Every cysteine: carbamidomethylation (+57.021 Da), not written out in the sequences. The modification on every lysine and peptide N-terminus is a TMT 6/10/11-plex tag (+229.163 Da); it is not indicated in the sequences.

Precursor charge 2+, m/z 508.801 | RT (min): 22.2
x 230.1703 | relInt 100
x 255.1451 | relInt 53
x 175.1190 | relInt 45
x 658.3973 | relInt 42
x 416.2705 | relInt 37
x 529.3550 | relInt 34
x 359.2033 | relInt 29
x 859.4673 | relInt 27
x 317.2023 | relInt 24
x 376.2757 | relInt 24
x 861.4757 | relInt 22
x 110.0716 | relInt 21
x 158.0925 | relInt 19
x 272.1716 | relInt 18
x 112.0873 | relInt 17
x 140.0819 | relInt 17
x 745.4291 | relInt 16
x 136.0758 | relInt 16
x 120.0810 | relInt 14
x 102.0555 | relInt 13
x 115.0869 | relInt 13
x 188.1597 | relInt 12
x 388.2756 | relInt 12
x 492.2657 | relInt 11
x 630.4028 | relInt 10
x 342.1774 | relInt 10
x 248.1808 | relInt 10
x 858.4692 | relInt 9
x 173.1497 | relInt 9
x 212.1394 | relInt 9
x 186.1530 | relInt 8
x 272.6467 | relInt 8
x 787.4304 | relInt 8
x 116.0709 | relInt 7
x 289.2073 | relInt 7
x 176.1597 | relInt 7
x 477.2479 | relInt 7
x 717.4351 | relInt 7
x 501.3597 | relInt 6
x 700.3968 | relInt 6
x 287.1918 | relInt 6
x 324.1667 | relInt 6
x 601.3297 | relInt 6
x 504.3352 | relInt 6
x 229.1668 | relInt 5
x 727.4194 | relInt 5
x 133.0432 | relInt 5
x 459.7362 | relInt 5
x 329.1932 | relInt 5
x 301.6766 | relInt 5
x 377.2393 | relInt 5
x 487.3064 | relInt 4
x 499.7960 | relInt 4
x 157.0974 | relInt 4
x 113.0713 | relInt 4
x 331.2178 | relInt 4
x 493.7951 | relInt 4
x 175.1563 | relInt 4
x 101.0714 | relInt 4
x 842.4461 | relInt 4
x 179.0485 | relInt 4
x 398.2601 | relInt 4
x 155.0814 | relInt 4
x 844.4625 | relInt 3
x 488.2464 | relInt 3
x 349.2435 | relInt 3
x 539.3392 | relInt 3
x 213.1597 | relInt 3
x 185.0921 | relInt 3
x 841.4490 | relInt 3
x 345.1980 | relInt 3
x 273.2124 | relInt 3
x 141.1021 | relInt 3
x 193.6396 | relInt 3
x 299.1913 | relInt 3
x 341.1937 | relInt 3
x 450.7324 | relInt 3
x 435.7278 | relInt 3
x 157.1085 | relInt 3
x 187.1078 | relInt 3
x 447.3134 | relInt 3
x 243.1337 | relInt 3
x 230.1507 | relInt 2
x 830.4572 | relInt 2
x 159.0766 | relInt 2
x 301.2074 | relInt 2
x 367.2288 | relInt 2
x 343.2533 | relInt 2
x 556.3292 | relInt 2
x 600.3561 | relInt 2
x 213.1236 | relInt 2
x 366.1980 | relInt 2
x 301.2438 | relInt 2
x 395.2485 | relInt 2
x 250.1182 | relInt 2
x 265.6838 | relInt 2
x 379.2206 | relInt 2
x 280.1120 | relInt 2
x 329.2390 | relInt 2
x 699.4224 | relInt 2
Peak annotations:
175.1190,y1+ +R
272.1716,y2+ +P
359.2033,y3+ +S
488.2464,y4+ +E
601.3297,y5+ +L
700.3968,y6+ +V
317.2023,b1+ +S
416.2705,b2+ +V
529.3550,b3+ +L
658.3973,b4+ +E
745.4291,b5+ +S
157.1085,y1-H2O+
158.0925,y1-NH3+
255.1451,y2-NH3+
341.1937,y3-H2O+
342.1774,y3-NH3+
398.2601,b2-H2O+
727.4194,b5-H2O+
289.2073,a1+
388.2756,a2+
501.3597,a3+
630.4028,a4+
717.4351,a5+
499.7960,p-H2O++
102.0555,imm E
112.0873,imm R-NH3
230.1703,whole tag
Top candidate: SVLESPR
Posterior probability: 99%
PTMs: only the fixed ones | Elemental formula: C41[13C]4H78N11[15N]O14 | From protein: MAM domain-containing protein 2 (MAMDC2, Q7Z304) | Taxon: Homo sapiens | Precursor neutral mass: 1015.587 Da | Cleavage: one end was not made by the enzyme | Stretches of unproven order: none

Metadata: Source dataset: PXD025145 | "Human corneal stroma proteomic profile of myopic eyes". This one is from Homo sapiens. Recorded for this sample: run type: fraction series; material: corneal stroma tissue (surgical lenticule); clinical group: myopia; tmt channels: low myopia (3 pools) and high myopia (3 pools); fraction: fraction 5. The proteins underwent trypsin digestion. For these measurements the instrument was Q Exactive and fragmentation was done by HCD.